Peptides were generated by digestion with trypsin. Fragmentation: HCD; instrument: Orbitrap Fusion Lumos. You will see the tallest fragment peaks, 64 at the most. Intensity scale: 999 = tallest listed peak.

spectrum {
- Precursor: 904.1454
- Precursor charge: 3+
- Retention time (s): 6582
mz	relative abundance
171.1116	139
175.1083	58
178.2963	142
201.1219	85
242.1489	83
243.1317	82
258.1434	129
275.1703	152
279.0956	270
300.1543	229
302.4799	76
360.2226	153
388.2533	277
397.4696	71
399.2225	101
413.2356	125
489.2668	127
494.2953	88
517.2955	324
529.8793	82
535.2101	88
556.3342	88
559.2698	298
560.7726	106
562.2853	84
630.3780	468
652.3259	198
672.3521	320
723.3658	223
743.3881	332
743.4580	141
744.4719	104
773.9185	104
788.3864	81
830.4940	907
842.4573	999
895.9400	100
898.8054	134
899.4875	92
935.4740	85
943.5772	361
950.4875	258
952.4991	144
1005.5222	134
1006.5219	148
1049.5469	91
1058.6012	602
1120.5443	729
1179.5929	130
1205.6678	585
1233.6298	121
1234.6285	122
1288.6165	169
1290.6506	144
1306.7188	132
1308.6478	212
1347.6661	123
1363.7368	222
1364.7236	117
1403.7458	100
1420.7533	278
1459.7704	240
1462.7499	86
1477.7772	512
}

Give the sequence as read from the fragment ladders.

The precursor at m/z 904.1454 with charge 3+ has a neutral mass of 2709.414 Da.

The y ladder begins at 19.018 (water plus a proton) and is read from the C-terminus:
y2 275.1703: +256.1525 = maybe K + Q; order not shown
y3 388.2533: +113.0830 = L/I
y4 517.2955: +129.0422 = E
y5 630.3780: +113.0825 = L/I
y6 743.4580: +113.0800 = L/I
y7 830.4940: +87.0360 = S
y8 943.5772: +113.0832 = L/I
y9 1058.6012: +115.0240 = D
y10 1205.6678: +147.0666 = F
y11 1306.7188: +101.0510 = T
y12 1363.7368: +57.0180 = G
y13 1420.7533: +57.0165 = G
y14 1477.7772: +57.0239 = G
From the final y ion to the full peptide (MH+): 1232.64 = a gap, left open

b ladder from the N-terminus, baseline proton = 1.007:
b ion 559.2698: +558.2625 = a gap, left open
b ion 672.3521: +113.0823 = L/I
b ion 743.3881: +71.0360 = A
b ion 842.4573: +99.0692 = V
b ion 1005.5222: +163.0649 = Y
b ion 1120.5443: +115.0221 = D
b ion 1233.6298: +113.0855 = L/I
b ion 1290.6506: +57.0208 = G
b ion 1347.6661: +57.0155 = G

Together the steps give [558.2625 Da]LAVYDLGGGTFDLSLLEL[256.1525 Da], with each open stretch written as its mass. L stands for leucine or isoleucine, which have the same mass.

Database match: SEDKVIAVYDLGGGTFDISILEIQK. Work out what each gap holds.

SEDKV accounts for the 558.2625 gap (calc. 558.265).
QK accounts for the 256.1525 gap (calc. 256.154).
The whole peptide comes to 2709.411 Da, against 2709.414 measured.

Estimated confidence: 99%
Fragment assignments: 842.4573 is b8; 830.4940 is y7; 1120.5443 is b10; 1058.6012 is y9; 1205.6678 is y10; 1477.7772 is y14; 630.3780 is y5; 943.5772 is y8; 743.3881 is b7; 517.2955 is y4; 672.3521 is b6; 559.2698 is b5; 1420.7533 is y13; 388.2533 is y3; 279.0956 is internal YD; 1459.7704 is y14-H2O; 1363.7368 is y12; 275.1703 is y2; 1006.5219 is b9 M+1; 1290.6506 is b12; 743.4580 is y6; 1005.5222 is b9; 1306.7188 is y11; 258.1434 is y2-NH3; 1347.6661 is b13; 1234.6285 is b11 M+1; 1233.6298 is b11; 560.7726 is b10^2; 201.1219 is internal IS; 242.1489 is internal IQ; 243.1317 is internal LE
Apparently also in the isolation window: VAEVLFDAADANAIEEVNLAYENVK (3+, m/z 903.12): 171.1116 is b2; 300.1543 is b3; 360.2226 is y3; 399.2225 is b4; 489.2668 is y4; 652.3259 is y5; 723.3658 is y6; 950.4875 is y8